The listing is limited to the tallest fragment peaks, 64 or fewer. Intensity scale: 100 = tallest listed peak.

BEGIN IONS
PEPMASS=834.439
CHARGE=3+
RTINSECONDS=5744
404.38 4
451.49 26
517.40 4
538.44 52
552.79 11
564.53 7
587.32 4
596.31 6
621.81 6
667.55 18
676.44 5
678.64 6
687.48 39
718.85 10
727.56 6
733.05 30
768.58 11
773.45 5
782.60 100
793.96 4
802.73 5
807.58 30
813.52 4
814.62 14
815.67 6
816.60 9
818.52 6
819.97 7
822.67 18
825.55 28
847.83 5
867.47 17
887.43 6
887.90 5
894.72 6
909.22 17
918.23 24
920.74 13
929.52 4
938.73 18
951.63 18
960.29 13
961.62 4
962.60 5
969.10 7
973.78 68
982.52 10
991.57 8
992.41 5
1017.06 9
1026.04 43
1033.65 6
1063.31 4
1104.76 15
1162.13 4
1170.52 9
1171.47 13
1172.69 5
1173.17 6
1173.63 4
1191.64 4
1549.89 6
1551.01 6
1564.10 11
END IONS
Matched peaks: y1 (451.49); y2 (538.44); y3 (667.55); b10++ (676.44); b11++ (733.05); y4 (768.58); b12++ (782.60); y5-H2O (807.58); y5 (825.55); b14++ (867.47); b15-H2O++ (909.22); b15++ (918.23); y6-H2O (920.74); y6 (938.73); b6 (962.60); b16-H2O++ (973.78); b16++ (982.52); b17-H2O++ (1017.06); b17++ (1026.04); b7 (1033.65); b8 (1104.76); b9 (1191.64)
Call: [+304.2071]-NLADEDAASC[+57.0215]LVLGTESK[+304.2071]
How sure: 0.99
Mods: a TMTpro tag on the N-terminus, carbamidomethylation on C10 and a TMTpro tag on K18; Formula: C93[13C]14H179N23[15N]4O38S; Matched intensity: 63%; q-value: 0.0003; Protein's organism: Mus musculus; Observed mass: 2500.295 Da; Order not fixed by the main ion series: N1-D6

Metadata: The specimen is from Mus musculus. Digestion was done with trypsin. Fragmentation: CID; instrument: Orbitrap Eclipse. Expect fragment mass errors of up to 0.5 m/z.